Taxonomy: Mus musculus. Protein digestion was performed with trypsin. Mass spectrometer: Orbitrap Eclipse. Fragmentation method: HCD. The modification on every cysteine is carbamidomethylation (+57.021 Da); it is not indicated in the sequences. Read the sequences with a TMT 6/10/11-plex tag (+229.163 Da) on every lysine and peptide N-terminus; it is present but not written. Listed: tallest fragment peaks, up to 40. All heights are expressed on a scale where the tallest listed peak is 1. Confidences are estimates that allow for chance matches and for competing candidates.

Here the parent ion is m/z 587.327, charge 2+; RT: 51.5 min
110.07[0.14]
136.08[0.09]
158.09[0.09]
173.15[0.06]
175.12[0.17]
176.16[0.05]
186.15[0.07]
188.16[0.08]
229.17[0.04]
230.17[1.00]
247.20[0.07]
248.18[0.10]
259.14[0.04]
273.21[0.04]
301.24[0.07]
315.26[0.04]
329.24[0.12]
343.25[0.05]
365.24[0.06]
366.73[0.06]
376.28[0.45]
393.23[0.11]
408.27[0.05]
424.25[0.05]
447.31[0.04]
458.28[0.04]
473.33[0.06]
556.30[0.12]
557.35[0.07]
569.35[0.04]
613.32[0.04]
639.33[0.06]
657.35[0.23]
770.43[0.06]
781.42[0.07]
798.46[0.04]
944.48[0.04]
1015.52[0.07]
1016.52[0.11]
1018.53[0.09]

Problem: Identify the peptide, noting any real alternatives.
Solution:
#1 YYTIQTR 0.99

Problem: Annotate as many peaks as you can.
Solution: 136.08: imm Y, 158.09: y1-NH3, 175.12: y1, 230.17: whole tag, 259.14: y2-NH3, 365.24: a1, 393.23: b1, 556.30: b2, 639.33: b3-H2O, 657.35: b3, 770.43: b4, 781.42: y6

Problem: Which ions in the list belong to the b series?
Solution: b1, b2, b3 and b4.